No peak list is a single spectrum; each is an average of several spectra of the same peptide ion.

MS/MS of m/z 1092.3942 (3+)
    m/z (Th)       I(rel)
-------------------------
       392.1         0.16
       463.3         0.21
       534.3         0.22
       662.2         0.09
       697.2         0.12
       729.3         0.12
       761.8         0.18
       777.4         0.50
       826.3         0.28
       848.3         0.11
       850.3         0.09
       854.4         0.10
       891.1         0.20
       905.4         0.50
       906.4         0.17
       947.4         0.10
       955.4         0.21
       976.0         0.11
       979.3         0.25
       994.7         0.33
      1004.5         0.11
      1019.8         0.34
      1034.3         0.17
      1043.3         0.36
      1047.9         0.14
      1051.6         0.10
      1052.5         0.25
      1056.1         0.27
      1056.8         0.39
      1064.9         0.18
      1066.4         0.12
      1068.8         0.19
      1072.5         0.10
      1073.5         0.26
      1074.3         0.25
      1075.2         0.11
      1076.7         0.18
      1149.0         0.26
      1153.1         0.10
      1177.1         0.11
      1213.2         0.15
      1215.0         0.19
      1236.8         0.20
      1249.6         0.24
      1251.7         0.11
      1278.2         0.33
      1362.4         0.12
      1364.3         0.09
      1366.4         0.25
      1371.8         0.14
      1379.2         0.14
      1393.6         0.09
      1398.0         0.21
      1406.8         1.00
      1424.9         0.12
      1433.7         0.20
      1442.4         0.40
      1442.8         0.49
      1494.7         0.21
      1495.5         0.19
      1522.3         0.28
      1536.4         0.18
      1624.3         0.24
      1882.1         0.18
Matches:
1. SGGSTDSEEEEEEEEEEDEDEGADQAAC[Carbamidomethyl]GR, probability 99%
PTMs: carbamidomethylation on C28 | Monoisotopic mass: 3274.1608 Da | Share of listed intensity explained: 54% | Bonds covered: 16 of 29 | Order taken from the database: S1-E9, D18-D20, C28-R30
What each peak is: 392.1 y3+; 463.3 y4+; 534.3 y5+; 662.2 y6+; 777.4 y7+; 848.3 y8+; 905.4 y9+; 1034.3 y10+; 1393.6 y13+; 697.2 y13++; 761.8 y14++; 826.3 y15++; 891.1 y16++; 955.4 y17++; 1019.8 y18++; 1149.0 y20++; 1213.2 y21++; 850.3 b9+; 979.3 b10+; 1366.4 b13+; 1371.8 b25++; 1406.8 b26++; 1442.8 b27++; 1177.1 b21-H2O++; 1362.4 b25-H2O++; 1398.0 b26-H2O++; 1433.7 b27-H2O++; 1278.2 y22++ or y12+; 1522.3 y14+ or b28++; 906.4 y9+ isotope

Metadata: Biological source: Rattus norvegicus. Peptides were fragmented with CID. Fragment tolerance: 0.5 m/z.